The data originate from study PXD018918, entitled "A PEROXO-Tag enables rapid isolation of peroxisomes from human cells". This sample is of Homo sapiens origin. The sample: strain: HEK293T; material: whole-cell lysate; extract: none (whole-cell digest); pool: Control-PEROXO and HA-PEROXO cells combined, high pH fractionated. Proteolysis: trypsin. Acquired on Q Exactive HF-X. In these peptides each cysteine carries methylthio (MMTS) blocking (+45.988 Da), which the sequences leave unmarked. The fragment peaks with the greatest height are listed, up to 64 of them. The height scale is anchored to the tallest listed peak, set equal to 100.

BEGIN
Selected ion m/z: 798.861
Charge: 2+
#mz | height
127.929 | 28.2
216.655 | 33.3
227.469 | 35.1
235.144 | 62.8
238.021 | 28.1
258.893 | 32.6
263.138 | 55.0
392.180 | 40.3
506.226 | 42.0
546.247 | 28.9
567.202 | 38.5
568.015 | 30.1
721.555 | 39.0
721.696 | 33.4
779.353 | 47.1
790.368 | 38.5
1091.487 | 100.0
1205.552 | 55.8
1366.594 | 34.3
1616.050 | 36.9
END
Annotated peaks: [(567.202, "y4"), (779.353, "y6 +VL"), (1091.487, "y9 +PSQ"), (546.247, "y9++"), (1205.552, "y10 +N"), (263.138, "b2 +YV"), (392.180, "b3 +E"), (506.226, "b4 +N"), (235.144, "a2")]
Likeliest peptide: YVENPSQVLNCER, 90%
Modifications: only the fixed ones | Share of listed intensity explained: 56% | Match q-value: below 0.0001 | Order taken from the database: Y1-V2, P5-Q7, V8-L9, N10-R13